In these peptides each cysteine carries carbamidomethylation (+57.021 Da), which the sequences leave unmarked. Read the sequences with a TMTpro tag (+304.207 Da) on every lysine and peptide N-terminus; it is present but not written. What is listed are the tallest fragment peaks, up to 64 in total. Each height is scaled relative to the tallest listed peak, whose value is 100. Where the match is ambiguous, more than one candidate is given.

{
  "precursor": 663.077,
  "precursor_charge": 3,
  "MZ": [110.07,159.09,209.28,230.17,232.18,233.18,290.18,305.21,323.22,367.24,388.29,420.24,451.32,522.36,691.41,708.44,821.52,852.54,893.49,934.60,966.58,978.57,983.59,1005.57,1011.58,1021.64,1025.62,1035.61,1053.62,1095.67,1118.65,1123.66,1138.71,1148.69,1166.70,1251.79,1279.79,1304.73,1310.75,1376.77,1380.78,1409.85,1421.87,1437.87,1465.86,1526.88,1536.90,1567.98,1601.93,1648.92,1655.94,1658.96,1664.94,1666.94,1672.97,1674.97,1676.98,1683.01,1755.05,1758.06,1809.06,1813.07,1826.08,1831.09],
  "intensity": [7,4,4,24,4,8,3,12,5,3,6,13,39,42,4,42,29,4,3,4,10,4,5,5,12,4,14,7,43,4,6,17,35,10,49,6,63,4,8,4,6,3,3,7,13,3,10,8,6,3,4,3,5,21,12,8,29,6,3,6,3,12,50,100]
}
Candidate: DKNSILWAK
Assignment confidence: very high
Mods: only the fixed ones
Elemental formula: C73[13C]21H154N16[15N]6O23
Calculated mass: 1986.2084 Da
Intensity explained: 54%
Bonds covered: 8 of 8
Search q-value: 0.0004
Taxon: Python bivittatus
Matched peaks:
b6 1279.79
b5 1166.70
b4 1053.62
y2 522.36
y3 708.44
y1 451.32
a5 1138.71
y4 821.52
a4 1025.62
b1 420.24
b7 1465.86
whole tag 305.21
b8 1536.90
b5-H2O 1148.69
b3 966.58
y8 1567.98
b4-H2O 1035.61
a7 1437.87
y7-NH3 1118.65
a6 1251.79
imm. W 159.09
y6 1021.64
y3-NH3 691.41
y5 934.60
b2 852.54

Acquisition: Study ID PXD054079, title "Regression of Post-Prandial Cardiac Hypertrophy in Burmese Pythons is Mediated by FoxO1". The sample analysed here came from Python bivittatus. Conditions of this sample: material: heart ventricle tissue; mixed: pooled feeding timepoints (TMT multiplex). The digestion used trypsin. The mass spectrometer used for acquisition was Q Exactive HF-X. Multiply charged fragments may be listed at their singly charged m/z, since the data were charge-deconvoluted.